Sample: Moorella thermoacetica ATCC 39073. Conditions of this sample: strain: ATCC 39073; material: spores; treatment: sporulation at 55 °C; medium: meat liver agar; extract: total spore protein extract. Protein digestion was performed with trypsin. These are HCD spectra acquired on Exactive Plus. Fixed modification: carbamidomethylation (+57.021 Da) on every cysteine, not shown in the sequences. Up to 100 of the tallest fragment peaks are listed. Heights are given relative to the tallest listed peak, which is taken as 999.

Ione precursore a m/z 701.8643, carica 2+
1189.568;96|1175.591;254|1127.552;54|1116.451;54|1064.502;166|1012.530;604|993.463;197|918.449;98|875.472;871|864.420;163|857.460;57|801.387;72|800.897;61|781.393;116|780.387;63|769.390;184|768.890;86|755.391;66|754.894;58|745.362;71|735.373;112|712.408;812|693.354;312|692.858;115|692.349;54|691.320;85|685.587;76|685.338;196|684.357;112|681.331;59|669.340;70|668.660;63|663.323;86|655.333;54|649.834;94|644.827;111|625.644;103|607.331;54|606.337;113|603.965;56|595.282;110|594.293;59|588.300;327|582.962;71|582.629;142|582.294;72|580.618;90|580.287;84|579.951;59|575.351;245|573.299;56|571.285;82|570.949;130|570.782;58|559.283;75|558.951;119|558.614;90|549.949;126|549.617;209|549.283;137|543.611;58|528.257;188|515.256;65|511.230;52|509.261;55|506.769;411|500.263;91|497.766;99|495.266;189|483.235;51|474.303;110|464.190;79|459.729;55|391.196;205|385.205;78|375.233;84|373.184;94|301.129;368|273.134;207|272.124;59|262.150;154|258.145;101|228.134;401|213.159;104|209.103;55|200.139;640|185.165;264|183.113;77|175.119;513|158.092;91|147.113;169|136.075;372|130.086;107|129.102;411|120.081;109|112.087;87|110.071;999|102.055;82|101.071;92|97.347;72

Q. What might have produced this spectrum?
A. NLYHYHTVISR (99%)

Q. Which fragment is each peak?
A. 175.12 y1, 262.15 y2, 375.23 y3, 474.30 y4, 575.35 y5, 712.41 y6, 875.47 y7, 1012.53 y8, 506.77 y8²⁺, 1175.59 y9, 588.30 y9²⁺, 228.13 b2, 391.20 b3, 528.26 b4, 691.32 b5, 158.09 y1-NH3, 857.46 y7-H2O, 497.77 y8-H2O²⁺, 373.18 b3-H2O, 511.23 b4-NH3, 200.14 a2, 500.26 a4, 663.32 a5, 692.86 p-H2O²⁺, 693.35 p-NH3²⁺, 185.17 int. VI-CO, 213.16 int. VI, 273.13 int. YH-CO, 301.13 int. YH, 464.19 int. YHY, 110.07 immonium H, 112.09 immonium R-NH3, 136.08 immonium Y

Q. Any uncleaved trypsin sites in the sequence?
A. The peptide contains none.